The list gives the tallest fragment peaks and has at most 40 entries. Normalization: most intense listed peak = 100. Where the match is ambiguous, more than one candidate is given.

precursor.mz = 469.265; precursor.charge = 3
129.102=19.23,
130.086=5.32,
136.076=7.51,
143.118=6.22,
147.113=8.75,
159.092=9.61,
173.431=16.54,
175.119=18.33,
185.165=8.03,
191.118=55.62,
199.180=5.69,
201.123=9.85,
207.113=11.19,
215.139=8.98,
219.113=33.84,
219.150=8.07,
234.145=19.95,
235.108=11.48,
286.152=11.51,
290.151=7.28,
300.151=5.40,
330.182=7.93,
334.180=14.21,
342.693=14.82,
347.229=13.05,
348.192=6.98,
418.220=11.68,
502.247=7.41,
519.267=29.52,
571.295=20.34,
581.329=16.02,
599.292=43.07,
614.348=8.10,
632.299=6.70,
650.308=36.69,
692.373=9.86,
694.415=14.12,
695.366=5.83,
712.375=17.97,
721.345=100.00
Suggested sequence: AQRNEIISFLSK - very strong
Modifications: none; Chemical formula: C62H104N18O19; Backbone bonds with an ion: 6 of 11; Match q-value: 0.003; Source protein: Sucrose synthase (SBSS2, Q6SJP5); Residues: 21-32; Taxon: Beta vulgaris; Termini: one end was not made by the enzyme; Stretches of unproven order: A1-E5, S8-F9
Peak labels: 599.292 is b5, 571.295 is a5, 234.145 is y2, 129.102 is y1-H2O, 712.375 is b6, 581.329 is y5, 694.415 is y6, 347.229 is y3, 147.113 is y1, 330.182 is internal ISF-H2O, 348.192 is internal ISF, 300.151 is b5++, 130.086 is y1-NH3

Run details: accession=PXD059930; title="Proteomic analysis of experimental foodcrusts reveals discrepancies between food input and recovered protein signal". The digesting enzyme was trypsin. These are HCD spectra acquired on Orbitrap Fusion.